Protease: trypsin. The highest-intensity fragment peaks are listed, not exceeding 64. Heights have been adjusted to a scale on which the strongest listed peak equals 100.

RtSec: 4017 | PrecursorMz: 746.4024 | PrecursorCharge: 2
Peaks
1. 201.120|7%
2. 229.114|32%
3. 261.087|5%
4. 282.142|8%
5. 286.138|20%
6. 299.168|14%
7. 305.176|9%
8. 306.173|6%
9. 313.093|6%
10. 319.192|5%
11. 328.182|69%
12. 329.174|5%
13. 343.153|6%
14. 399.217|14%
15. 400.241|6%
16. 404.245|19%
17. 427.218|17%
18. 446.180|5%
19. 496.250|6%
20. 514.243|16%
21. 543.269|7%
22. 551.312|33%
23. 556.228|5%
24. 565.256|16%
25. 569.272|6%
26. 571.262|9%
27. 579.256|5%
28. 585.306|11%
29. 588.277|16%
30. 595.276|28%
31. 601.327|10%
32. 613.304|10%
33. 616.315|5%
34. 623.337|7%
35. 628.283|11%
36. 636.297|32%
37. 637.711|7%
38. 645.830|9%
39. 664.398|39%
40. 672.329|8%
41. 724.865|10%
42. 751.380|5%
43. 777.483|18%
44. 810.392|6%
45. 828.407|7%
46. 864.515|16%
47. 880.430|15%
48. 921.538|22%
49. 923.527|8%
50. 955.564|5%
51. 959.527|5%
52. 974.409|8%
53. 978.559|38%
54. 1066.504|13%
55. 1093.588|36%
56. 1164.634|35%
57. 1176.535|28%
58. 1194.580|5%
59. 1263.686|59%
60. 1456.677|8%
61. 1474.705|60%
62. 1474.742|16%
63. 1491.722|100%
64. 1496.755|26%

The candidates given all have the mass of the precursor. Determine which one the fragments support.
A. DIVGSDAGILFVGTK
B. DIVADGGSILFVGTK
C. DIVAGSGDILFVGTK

DIVADGGSILFVGTK, option B.

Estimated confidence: confident
Assignments: 328.182 b3, 1263.686 y13, 664.398 y6, 978.559 y10, 1093.588 y11, 1164.634 y12, 551.312 y5, 229.114 b2, 921.538 y9, 286.138 internal VAD, 404.245 y4, 777.483 y7, 864.515 y8, 514.243 b5, 399.217 b4, 628.283 b7, 571.262 b6, 305.176 y3, 543.269 a6, 201.120 a2, 623.337 y13-H2O++, 828.407 b9, 810.392 b9-H2O, 496.250 b5-H2O